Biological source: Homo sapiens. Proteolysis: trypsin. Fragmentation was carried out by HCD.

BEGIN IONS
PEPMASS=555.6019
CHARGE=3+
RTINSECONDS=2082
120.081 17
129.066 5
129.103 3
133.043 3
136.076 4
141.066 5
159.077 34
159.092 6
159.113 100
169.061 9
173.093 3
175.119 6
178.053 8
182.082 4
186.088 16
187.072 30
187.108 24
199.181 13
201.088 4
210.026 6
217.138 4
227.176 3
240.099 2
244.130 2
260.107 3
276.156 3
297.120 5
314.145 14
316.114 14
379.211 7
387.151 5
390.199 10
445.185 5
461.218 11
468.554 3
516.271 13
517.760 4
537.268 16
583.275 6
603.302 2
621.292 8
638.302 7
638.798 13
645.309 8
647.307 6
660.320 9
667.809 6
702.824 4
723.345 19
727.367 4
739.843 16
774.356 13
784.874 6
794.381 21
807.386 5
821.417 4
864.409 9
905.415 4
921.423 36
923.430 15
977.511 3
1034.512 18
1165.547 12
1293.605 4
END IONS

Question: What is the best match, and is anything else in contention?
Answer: SVGQQMIFEEHGFR
Certainty: 99%

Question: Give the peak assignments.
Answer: {"120.081": "imm F", "159.113": "a2+", "175.119": "y1+", "186.088": "int(GQ)", "187.108": "b2+", "244.130": "b3+", "260.107": "int(QM)", "314.145": "int(GQQ)", "379.211": "y3+", "445.185": "int(GQQM)", "461.218": "y7++", "516.271": "y4+", "517.760": "y8++", "583.275": "y9++", "638.302": "y10-H2O++", "638.798": "y10-NH3++", "645.309": "y5+", "647.307": "y10++", "702.824": "y11-NH3++", "739.843": "y12++", "774.356": "y6+", "921.423": "y7+", "1034.512": "y8+", "1165.547": "y9+", "1293.605": "y10+"}

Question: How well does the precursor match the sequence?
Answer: m/z calculated: 555.5998. Resulting error: +3.7 ppm.

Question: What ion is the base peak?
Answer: The ion a2+ gives the peak at m/z 159.113; it corresponds to the first 2 residues (SV), charge 1+, minus CO.

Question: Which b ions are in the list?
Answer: b2 and b3.

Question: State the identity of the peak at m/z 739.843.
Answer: The signal at m/z 739.843 is annotated y12++: the last 12 residues (GQQMIFEEHGFR), charge 2+.